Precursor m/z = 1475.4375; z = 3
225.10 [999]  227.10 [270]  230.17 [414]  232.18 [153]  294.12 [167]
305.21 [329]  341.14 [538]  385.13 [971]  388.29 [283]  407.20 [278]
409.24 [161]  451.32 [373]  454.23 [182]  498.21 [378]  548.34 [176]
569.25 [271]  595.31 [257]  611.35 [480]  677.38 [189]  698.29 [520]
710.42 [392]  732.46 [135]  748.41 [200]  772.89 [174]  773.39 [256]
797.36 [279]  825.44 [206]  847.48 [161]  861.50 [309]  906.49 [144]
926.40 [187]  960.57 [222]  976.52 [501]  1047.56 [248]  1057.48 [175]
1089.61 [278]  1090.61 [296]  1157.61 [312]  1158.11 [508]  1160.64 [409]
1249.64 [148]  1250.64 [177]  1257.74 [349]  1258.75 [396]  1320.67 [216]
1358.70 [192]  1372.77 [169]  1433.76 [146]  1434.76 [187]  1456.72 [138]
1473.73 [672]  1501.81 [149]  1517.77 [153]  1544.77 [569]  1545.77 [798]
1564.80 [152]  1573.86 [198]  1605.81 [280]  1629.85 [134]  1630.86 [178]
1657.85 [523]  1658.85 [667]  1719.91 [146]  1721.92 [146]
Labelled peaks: [(451.32, "y_1 +K[+304.2071]"), (611.35, "y_2 +C[+57.0215]"), (710.42, "y_3 +V"), (825.44, "y_4 +D"), (1257.74, "y_5 +K[+304.2071]"), (1372.77, "y_6 +D"), (1501.81, "y_7 +E"), (1719.91, "y_9 +FA"), (1157.61, "y_15²⁺"), (225.10, "b_2 +SH"), (385.13, "b_3 +C[+57.0215]"), (498.21, "b_4 +I"), (569.25, "b_5 +A"), (698.29, "b_6 +E"), (797.36, "b_7 +V"), (926.40, "b_8 +E"), (1358.70, "b_9 +K[+304.2071]"), (1473.73, "b_10 +D"), (1544.77, "b_11 +A"), (772.89, "b_11²⁺"), (1657.85, "b_12 +I"), (1629.85, "a_12"), (227.10, "int. PE"), (341.14, "int. PEN"), (409.24, "int. PPLT"), (454.23, "int. IPEN"), (548.34, "int. K[+304.2071]D"), (595.31, "int. PPLTAD"), (677.38, "int. EK[+304.2071]D"), (732.46, "int. K[+304.2071]DAI"), (748.41, "int. EK[+304.2071]DA"), (305.21, "cleaved tag"), (773.39, "b_11²⁺ isotope"), (1158.11, "y_15²⁺ isotope"), (1258.75, "y_5 isotope"), (1545.77, "b_11 isotope"), (1630.86, "a_12 isotope"), (1658.85, "b_12 isotope")]
What it could be: {"SHC[+57.0215]IAEVEK[+304.2071]DAIPENLPPLTADFAEDK[+304.2071]DVC[+57.0215]K[+304.2071]": "firm"}
PTMs: carbamidomethylation on C3, a TMTpro tag on K9, a TMTpro tag on K27, carbamidomethylation on C30 and a TMTpro tag on K31
Molecular formula: C175[13C]21H314N42[15N]6O62S2
Explained intensity: 70%
Bonds covered: 20 of 30
Neutral mass: 4423.291 Da
Order taken from the database: S1-H2, P13-L16, P17-D22, F23-A24

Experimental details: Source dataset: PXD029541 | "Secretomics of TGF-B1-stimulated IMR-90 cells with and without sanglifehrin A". The sample comes from Homo sapiens. Sample conditions: strain: IMR-90; material: lung fibroblast culture supernatant (secretome); method: TMT multiplexed, Orbitrap Fusion Lumos; extract: tryptic peptides. Peptides were produced with trypsin as the protease.